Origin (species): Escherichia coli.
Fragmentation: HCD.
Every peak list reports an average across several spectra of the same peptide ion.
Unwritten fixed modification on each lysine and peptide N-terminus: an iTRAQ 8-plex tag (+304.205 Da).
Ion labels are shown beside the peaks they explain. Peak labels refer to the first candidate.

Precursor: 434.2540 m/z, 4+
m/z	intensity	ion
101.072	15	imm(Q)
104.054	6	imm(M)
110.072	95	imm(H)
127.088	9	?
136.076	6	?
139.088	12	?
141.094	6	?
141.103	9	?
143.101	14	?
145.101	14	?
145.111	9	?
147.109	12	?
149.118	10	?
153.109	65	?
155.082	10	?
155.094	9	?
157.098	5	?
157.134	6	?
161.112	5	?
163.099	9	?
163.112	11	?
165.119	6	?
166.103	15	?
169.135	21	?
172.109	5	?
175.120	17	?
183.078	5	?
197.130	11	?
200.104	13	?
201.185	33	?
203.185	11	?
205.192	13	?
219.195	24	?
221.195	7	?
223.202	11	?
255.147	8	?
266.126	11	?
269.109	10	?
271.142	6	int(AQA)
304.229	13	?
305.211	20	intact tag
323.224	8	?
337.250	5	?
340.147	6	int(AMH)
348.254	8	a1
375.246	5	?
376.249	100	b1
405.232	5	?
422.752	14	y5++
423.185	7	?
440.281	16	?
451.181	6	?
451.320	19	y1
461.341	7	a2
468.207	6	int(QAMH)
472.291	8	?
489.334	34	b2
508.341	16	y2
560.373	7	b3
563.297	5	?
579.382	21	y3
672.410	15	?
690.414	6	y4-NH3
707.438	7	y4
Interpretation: ALAQAMHQAGK
Conf.: high
Chemical formula: C61[13C]14H128N22[15N]2O20S
Theoretical neutral mass: 1732.9868 Da
Bond coverage: 8 of 10
From protein: Glyoxalase ElbB (elbB, P0ABU5)
Taxon: Escherichia coli